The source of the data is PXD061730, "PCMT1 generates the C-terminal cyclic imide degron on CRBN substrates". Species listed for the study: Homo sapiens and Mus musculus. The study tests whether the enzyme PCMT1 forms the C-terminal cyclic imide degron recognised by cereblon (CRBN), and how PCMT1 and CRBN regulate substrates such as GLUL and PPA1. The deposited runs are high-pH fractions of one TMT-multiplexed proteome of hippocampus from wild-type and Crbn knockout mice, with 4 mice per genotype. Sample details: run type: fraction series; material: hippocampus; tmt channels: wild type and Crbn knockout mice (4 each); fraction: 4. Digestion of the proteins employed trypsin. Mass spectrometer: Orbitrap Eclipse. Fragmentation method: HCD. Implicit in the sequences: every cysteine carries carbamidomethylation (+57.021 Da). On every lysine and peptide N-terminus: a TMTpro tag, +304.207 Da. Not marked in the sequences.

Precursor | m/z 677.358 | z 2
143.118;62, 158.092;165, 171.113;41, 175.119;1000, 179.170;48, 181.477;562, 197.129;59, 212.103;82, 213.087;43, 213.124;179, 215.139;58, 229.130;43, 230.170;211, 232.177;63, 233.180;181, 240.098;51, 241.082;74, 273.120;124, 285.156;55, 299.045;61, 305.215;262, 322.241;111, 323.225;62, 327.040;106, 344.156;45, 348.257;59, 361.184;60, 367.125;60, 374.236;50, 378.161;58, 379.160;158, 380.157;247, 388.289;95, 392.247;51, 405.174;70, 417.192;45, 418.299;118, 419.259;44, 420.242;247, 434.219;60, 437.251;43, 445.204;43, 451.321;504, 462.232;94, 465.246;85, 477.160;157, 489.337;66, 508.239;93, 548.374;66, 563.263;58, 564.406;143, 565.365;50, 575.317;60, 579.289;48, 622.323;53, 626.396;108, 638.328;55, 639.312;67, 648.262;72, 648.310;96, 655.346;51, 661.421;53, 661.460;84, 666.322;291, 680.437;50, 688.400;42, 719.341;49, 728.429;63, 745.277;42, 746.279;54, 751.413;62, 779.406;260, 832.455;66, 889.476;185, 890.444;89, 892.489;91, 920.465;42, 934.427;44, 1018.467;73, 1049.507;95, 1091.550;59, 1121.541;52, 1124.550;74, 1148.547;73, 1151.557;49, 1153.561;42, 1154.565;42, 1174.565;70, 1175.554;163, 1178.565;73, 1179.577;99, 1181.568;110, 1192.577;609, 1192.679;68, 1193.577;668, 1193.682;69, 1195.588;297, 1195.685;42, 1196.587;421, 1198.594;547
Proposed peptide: CGGSLLTADR 0.99
Mods: only the fixed ones; Molecular formula: C49[13C]7H97N15[15N]2O19S; Calculated monoisotopic mass: 1352.7043 Da; Matched intensity: 25%; Backbone bonds with an ion: 8 of 9; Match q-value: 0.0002; Protein: Osteopetrosis-associated transmembrane protein 1 (Ostm1, Q8BGT0); Location: 146-155; Taxon: Mus musculus; Order not shown by the fragments: A8-D9
Interpreted peaks: 158.092 = y1-17 | 175.119 = y1 | 273.120 = y2-17 | 305.215 = tag ion | 344.156 = y3-17 | 361.184 = y3 | 437.251 = a1 | 445.204 = y4-17 | 462.232 = y4 | 465.246 = b1 | 575.317 = y5 | 579.289 = b3 | 638.328 = a4 | 648.310 = b4-18 | 666.322 = b4 | 688.400 = y6 | 751.413 = a5 | 779.406 = b5 | 832.455 = y8 | 889.476 = y9 | 892.489 = b6